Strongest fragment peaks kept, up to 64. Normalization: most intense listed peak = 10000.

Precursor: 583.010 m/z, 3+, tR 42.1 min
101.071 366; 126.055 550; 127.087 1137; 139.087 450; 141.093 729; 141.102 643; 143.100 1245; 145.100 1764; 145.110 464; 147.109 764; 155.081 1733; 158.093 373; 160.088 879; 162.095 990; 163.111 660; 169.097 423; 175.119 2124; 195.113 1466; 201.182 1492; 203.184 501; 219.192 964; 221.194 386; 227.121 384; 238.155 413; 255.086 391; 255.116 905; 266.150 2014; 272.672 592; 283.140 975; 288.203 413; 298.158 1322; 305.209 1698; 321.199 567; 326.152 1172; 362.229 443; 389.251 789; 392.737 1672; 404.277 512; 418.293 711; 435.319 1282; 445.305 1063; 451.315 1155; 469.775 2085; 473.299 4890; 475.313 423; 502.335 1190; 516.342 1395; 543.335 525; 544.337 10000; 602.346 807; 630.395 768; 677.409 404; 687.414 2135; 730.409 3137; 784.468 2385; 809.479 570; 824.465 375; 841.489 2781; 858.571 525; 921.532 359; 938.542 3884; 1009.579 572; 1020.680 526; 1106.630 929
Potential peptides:
1. (+304.21)-PAAPPAPGPGQLTLR [firm, 99%]
Mods: an iTRAQ 8-plex tag on the N-terminus
Theoretical neutral mass: 1746.0095 Da
Matched intensity: 63%
Bonds covered: 13 of 14
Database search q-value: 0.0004
Source protein: Synaptic vesicle membrane protein VAT-1 homolog (VAT1, Q99536)
Protein positions: 68-82
Organism: Homo sapiens
Observed mass: 1746.008 Da
Order not shown by the fragments: P1-A2
Marked peaks:
101.071 366 (imm Q); 126.055 550 (n/a); 127.087 1137 (internal-PG-CO); 139.087 450 (n/a); 141.093 729 (n/a); 141.102 643 (internal-AP-CO); 143.100 1245 (n/a); 145.100 1764 (n/a); 145.110 464 (n/a); 147.109 764 (n/a); 155.081 1733 (internal-PG); 158.093 373 (y1-NH3); 160.088 879 (n/a); 162.095 990 (n/a); 163.111 660 (n/a); 169.097 423 (internal-AP); 175.119 2124 (y1); 195.113 1466 (internal-PP); 201.182 1492 (n/a); 203.184 501 (n/a); 219.192 964 (n/a); 221.194 386 (n/a); 227.121 384 (n/a); 238.155 413 (n/a); 255.086 391 (n/a); 255.116 905 (n/a); 266.150 2014 (internal-APP); 272.672 592 (n/a); 283.140 975 (internal-PGQ); 288.203 413 (y2); 298.158 1322 (n/a); 305.209 1698 (n/a); 321.199 567 (n/a); 326.152 1172 (n/a); 362.229 443 (n/a); 389.251 789 (y3); 392.737 1672 (y7^2+); 404.277 512 (n/a); 418.293 711 (n/a); 435.319 1282 (n/a); 445.305 1063 (a2); 451.315 1155 (n/a); 469.775 2085 (y9^2+); 473.299 4890 (b2); 475.313 423 (n/a); 502.335 1190 (y4); 516.342 1395 (a3); 543.335 525 (n/a); 544.337 10000 (b3); 602.346 807 (y12^2+); 630.395 768 (y5); 677.409 404 (n/a); 687.414 2135 (y6); 730.409 3137 (n/a); 784.468 2385 (y7); 809.479 570 (b6); 824.465 375 (y8-NH3); 841.489 2781 (y8); 858.571 525 (n/a); 921.532 359 (n/a); 938.542 3884 (y9); 1009.579 572 (y10); 1020.680 526 (n/a); 1106.630 929 (y11)

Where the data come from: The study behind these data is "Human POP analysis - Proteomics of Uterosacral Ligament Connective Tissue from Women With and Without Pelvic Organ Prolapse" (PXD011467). Organism: Homo sapiens. Sample conditions: material: uterosacral ligament connective tissue. The protease here was trypsin. These spectra were measured on Q Exactive.